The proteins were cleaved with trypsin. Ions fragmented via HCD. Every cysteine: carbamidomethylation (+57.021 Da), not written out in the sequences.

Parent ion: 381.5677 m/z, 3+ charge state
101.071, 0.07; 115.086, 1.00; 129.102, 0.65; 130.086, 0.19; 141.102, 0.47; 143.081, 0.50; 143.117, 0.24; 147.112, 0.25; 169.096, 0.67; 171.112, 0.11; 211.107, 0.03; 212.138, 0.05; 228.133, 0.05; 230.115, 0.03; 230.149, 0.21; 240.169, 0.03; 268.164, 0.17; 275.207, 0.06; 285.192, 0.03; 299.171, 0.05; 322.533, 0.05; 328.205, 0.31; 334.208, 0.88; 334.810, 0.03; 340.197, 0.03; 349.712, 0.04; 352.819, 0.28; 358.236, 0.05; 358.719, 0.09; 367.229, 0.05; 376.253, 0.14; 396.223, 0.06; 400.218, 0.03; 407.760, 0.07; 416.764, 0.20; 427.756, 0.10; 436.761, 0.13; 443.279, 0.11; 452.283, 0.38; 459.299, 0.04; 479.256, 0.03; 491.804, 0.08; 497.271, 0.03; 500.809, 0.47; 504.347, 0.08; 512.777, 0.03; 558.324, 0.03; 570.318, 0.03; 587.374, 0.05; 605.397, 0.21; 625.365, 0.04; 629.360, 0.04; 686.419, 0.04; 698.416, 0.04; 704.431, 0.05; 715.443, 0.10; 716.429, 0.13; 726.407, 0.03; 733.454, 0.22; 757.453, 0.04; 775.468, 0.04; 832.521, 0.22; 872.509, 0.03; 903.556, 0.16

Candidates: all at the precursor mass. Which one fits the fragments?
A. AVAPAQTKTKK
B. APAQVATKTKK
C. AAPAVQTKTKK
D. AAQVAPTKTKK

C - AAPAVQTKTKK.

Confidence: 99%
Labelled peaks: 101.071: imm(Q), 115.086: a(2), 129.102: y(1)-H2O, 130.086: y(1)-NH3, 141.102: int AP-CO, 143.081: b(2), 143.117: int AV-CO, 147.112: y(1), 169.096: int AP, 171.112: int AV, 212.138: a(3), 228.133: int VQ, 230.115: int QT, 230.149: int TK, 268.164: int PAV, 275.207: y(2), 299.171: int AVQ, 334.208: y(9)+++, 358.719: y(6)-NH3++, 367.229: y(6)++, 376.253: y(3), 396.223: int PAVQ, 400.218: int AVQT, 407.760: y(7)-H2O++, 416.764: y(7)++, 443.279: y(8)-H2O++, 452.283: y(8)++, 491.804: y(9)-H2O++, 497.271: int PAVQT, 500.809: y(9)++, 504.347: y(4), 605.397: y(5), 625.365: int PAVQTK, 715.443: y(6)-H2O, 716.429: y(6)-NH3, 733.454: y(6), 832.521: y(7), 903.556: y(8)